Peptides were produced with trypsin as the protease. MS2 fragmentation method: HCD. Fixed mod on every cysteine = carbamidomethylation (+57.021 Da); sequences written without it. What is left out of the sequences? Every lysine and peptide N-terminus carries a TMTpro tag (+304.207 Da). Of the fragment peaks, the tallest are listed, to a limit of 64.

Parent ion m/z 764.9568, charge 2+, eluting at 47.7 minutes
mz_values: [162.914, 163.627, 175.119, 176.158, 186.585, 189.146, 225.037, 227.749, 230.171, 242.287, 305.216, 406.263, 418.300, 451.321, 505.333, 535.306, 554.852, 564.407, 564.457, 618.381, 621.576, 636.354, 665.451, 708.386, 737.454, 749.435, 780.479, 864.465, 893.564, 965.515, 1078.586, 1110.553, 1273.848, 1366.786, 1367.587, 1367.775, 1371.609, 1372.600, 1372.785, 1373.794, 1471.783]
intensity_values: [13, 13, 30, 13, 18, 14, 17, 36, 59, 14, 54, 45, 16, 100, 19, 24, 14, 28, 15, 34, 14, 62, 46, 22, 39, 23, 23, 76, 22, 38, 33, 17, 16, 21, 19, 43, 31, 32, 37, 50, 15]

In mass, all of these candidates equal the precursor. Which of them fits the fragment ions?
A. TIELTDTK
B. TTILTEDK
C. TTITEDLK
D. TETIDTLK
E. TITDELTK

Option D, TETIDTLK. Count the b and y ions that match: 3 for A, 3 for B, 5 for C, 12 for D and 5 for E.

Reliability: almost certain
Ions assigned:
ion	m/z
tag ion	305.216
b1	406.263
y1	451.321
b2	535.306
y2	564.407
b3	636.354
y3	665.451
b4	749.435
y4	780.479
b5	864.465
y5	893.564
b6	965.515
b7	1078.586